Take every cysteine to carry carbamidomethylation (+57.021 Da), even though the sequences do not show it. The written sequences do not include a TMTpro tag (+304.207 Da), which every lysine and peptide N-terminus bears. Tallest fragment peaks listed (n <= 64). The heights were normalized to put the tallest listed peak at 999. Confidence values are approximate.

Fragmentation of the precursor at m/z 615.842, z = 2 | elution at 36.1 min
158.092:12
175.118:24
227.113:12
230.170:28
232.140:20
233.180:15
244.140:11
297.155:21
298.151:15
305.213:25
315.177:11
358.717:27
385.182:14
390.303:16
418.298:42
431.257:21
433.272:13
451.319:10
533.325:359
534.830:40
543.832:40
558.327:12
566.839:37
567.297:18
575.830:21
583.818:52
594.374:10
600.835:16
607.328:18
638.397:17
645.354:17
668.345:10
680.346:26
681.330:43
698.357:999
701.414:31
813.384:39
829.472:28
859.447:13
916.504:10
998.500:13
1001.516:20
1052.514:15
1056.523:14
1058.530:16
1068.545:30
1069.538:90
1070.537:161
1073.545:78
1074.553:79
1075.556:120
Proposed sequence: LDPAQSAS(-18.01)R (90%)
Modified residues: dehydration on S8; Formula: C46[13C]7H88N14[15N]2O17; Calculated mass: 1229.6689 Da; Explained intensity: 62%; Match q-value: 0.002; From protein: Spectrin alpha chain, non-erythrocytic 1 (SPTAN1, Q13813); Position in protein: 1024-1032; Species: Homo sapiens; Precursor neutral mass: 1229.669 Da; Residues whose order the peaks leave open: P3-A4
Fragment ions: {"175.12": "y1+", "244.14": "y2+", "315.18": "y3+", "698.36": "y7+", "813.38": "y8+", "418.30": "b1+", "533.33": "b2+", "701.41": "b4+", "829.47": "b5+", "916.50": "b6+", "158.09": "y1-NH3+", "227.11": "y2-NH3+", "298.15": "y3-NH3+", "385.18": "y4-NH3+", "680.35": "y7-H2O+", "681.33": "y7-NH3+", "390.30": "a1+", "607.33": "p-NH3++", "297.16": "PAQ internal", "305.21": "tag ion"}

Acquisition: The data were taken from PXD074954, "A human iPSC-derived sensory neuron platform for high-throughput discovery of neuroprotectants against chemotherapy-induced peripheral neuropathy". The biological source of the sample is Homo sapiens. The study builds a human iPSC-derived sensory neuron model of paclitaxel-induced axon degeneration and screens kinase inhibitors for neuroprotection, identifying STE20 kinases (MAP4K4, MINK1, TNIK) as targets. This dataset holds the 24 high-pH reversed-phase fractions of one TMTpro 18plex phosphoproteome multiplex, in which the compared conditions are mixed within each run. The sample: run type: fraction series; extract: Fe-NTA phosphopeptide enrichment; fraction: 23. Digestion enzyme: trypsin. The instrument in this experiment was Orbitrap Ascend; ions were fragmented by HCD.